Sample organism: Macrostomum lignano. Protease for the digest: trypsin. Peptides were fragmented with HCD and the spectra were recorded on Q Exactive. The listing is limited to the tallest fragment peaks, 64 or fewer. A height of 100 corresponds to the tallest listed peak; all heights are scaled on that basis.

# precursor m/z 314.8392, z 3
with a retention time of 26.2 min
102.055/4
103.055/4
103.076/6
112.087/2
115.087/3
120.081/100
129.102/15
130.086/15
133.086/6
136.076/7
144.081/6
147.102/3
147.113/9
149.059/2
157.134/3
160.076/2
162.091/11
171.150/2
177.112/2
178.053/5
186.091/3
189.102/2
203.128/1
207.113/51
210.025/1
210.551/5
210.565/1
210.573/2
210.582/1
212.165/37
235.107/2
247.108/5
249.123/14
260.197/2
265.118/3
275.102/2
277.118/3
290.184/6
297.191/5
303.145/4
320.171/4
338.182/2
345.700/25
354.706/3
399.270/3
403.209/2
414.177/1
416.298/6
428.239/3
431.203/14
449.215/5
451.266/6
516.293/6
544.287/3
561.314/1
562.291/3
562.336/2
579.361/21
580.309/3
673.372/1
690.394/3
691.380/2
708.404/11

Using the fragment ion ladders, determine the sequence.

For the precursor at m/z 314.8392 in charge state 3+, the neutral mass is 941.496 Da.

y ions read from the C-terminal end; the starting point is water plus a proton (19.018):
y1 147.113: +128.095 = K
y2 260.197: +113.084 = L/I
y3 416.298: +156.101 = R
y4 579.361: +163.063 = Y
y5 708.404: +129.043 = E
From the last y ion to the whole peptide (MH+): 234.10 = a gap consistent with A + Y, or F + S, or H + P

Result: (234.10 Da)EYRLK, incomplete where a mass is shown. Each L may be isoleucine.

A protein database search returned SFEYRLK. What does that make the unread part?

SF weighs 234.100, for the gap of 234.10.
Its calculated mass is 941.497 Da, and the precursor gives 941.496.

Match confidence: high
Fragment ions: 102.055 [immonium E], 112.087 [immonium R-NH3], 120.081 [immonium F], 129.102 [y1-H2O], 130.086 [y1-NH3], 136.076 [immonium Y], 147.113 [y1], 207.113 [a2], 235.107 [b2], 249.123 [internal-FE-CO], 260.197 [y2], 277.118 [internal-FE], 290.184 [y4++], 320.171 [internal-YR], 345.700 [y5-H2O++], 354.706 [y5++], 399.270 [y3-NH3], 416.298 [y3], 428.239 [y6++], 431.203 [internal-EYR-H2O], 449.215 [internal-EYR], 562.336 [y4-NH3], 579.361 [y4], 690.394 [y5-H2O], 691.380 [y5-NH3], 708.404 [y5]